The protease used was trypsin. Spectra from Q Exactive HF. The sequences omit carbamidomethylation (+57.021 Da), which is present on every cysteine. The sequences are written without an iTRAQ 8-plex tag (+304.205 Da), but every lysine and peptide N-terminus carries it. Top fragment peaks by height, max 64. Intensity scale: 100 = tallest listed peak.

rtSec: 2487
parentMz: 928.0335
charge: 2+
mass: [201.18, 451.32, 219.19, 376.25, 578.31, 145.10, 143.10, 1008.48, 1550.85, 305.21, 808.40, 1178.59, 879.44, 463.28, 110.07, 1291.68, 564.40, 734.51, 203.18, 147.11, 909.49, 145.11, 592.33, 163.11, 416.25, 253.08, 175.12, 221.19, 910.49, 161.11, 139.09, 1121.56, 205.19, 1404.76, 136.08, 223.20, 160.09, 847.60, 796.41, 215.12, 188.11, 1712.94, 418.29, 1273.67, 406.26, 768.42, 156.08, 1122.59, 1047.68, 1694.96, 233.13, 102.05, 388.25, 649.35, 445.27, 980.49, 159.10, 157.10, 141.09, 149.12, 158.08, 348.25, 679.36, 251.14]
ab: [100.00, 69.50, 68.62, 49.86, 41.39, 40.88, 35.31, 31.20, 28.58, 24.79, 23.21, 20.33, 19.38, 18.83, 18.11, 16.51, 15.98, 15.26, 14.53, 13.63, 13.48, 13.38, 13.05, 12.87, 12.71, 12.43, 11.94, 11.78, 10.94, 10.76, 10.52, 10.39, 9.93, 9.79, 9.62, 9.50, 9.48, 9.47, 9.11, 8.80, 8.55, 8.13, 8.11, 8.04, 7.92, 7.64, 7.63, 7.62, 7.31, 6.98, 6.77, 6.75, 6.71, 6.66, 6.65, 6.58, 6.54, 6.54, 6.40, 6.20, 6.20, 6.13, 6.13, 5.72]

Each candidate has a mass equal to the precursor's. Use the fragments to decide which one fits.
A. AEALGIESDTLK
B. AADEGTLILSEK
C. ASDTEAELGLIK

C: ASDTEAELGLIK. The b and y ions that match come to 5 for A, 3 for B and 16 for C.

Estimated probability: 99%
Identified fragments: 451.32 (y1); 564.40 (y2); 734.51 (y4); 847.60 (y5); 1047.68 (y7); 376.25 (b1); 463.28 (b2); 578.31 (b3); 679.36 (b4); 808.40 (b5); 879.44 (b6); 1008.48 (b7); 1121.56 (b8); 1178.59 (b9); 1291.68 (b10); 1404.76 (b11); 445.27 (b2-H2O); 1273.67 (b10-H2O); 348.25 (a1); 980.49 (a7); 102.05 (immonium E)